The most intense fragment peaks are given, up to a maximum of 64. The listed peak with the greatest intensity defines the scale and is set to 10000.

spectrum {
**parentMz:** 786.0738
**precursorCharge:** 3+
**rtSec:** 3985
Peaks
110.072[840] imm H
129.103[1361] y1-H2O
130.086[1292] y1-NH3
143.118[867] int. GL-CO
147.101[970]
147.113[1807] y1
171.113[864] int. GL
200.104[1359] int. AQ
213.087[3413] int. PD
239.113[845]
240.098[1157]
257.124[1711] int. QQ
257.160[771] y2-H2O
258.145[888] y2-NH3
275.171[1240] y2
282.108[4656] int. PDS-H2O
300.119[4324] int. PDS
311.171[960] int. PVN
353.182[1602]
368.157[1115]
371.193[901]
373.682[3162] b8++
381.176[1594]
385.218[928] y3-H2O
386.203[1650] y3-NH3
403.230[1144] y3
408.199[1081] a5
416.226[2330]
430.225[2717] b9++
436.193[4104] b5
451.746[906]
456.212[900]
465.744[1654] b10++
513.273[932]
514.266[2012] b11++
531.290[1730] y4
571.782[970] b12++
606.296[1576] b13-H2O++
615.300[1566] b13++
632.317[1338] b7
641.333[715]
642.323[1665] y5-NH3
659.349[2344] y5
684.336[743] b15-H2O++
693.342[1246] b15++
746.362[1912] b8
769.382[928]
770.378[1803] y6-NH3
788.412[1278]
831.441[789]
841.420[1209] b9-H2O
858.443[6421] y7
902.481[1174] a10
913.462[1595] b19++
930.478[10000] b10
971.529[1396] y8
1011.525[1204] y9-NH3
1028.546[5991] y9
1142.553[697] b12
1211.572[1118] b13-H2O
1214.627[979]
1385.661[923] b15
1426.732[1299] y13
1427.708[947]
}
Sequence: PGSGHPVNLAPDSVGLAQQQQQK
Est. probability: 99%
Calculated monoisotopic mass: 2355.1931 Da
Precursor mass error: +2.7 ppm
Bonds covered: 16 of 22
Source protein: IQ motif and ubiquitin-like domain-containing protein (CHLRE_12g502000v5, A0A2K3D359)
Residues the ladder does not order: P1-H5, P6-V7, A17-Q18

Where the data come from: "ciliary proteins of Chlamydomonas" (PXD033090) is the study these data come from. The sample derives from Chlamydomonas reinhardtii. Cilia isolated by pH shock deciliation and sucrose gradient; RIPA lysis, acetone precipitation, reduction/alkylation, trypsin digestion in SDC; nano-LC C18 (EASY-nLC1200) on Q Exactive HF-X, DDA top 20 HCD; label-free quantification. Experimental condition: strain: 21gr (CC-1690, mt+); genotype: wild type; material: cilia. The digestion used trypsin. Fragmentation was done with HCD.